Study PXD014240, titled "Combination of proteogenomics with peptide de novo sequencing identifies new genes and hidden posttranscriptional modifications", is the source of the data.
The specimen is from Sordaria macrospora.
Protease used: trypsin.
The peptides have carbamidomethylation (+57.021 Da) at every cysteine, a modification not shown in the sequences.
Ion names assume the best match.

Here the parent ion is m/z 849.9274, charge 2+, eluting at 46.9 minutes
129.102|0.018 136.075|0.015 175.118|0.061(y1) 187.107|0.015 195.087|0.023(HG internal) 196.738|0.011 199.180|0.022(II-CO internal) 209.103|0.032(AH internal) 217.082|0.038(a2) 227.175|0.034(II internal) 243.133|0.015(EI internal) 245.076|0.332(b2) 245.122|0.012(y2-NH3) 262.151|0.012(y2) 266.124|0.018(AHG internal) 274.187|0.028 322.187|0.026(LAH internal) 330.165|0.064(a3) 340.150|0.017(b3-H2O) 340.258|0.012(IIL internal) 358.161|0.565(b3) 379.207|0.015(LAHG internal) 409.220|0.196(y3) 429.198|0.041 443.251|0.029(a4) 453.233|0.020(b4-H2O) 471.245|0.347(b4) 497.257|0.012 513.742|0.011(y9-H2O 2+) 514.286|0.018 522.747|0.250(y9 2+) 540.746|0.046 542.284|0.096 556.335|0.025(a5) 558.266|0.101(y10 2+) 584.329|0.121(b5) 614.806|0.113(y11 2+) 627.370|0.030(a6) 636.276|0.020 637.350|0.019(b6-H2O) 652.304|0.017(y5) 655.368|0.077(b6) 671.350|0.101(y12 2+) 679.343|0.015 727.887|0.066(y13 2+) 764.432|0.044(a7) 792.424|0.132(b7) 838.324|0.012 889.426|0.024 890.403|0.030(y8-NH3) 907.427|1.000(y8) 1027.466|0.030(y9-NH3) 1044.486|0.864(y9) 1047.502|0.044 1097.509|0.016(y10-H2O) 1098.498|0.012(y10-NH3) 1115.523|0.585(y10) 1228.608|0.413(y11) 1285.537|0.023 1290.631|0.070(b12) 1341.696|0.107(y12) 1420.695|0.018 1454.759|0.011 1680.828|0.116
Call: DEIILAHGPTQDFSR
Match confidence: 0.99
Other possibilities: nothing close
Elemental formula: C74H115N21O25; Monoisotopic mass: 1697.8373 Da; Bond coverage: 10 of 14; Organism: Sordaria macrospora; Neutral mass: 1697.840 Da; Order not shown by the fragments: D1-E2, G8-T10, Q11-D12